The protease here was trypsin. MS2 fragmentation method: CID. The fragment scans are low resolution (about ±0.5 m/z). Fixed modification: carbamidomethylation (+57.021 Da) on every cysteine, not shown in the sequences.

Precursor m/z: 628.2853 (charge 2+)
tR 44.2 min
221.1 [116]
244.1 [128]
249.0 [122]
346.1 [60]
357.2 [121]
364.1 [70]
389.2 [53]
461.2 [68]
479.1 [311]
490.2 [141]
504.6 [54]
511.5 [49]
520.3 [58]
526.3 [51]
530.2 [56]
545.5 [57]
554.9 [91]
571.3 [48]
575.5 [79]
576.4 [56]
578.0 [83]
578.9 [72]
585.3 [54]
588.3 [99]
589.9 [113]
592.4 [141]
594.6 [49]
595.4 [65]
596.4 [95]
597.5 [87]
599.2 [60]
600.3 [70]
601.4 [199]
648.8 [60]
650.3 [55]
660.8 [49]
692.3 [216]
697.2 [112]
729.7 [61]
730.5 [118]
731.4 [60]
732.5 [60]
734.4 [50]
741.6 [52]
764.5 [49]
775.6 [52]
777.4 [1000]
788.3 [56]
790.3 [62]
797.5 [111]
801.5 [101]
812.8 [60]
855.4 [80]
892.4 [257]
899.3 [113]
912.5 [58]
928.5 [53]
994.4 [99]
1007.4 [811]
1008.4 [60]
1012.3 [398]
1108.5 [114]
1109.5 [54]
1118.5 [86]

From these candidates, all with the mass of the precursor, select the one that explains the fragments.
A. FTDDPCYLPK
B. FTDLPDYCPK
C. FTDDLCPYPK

It is A, FTDDPCYLPK. Count the b and y ions that match: 16 for A, 10 for B and 14 for C.

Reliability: almost certain, 99%
Fragment annotation:
- y2 +PK, 244.1
- y3 +L, 357.2
- y4 +Y, 520.3
- y6 +PC, 777.4
- y6++, 389.2
- y7 +D, 892.4
- y8 +D, 1007.4
- y9 +T, 1108.5
- y9++, 554.9
- b2 +FT, 249.0
- b3 +D, 364.1
- b4 +D, 479.1
- b7 +PCY, 899.3
- b8 +L, 1012.3
- b3-H2O, 346.1
- b4-H2O, 461.2
- b8-H2O, 994.4
- a2, 221.1
- y8 M+1, 1008.4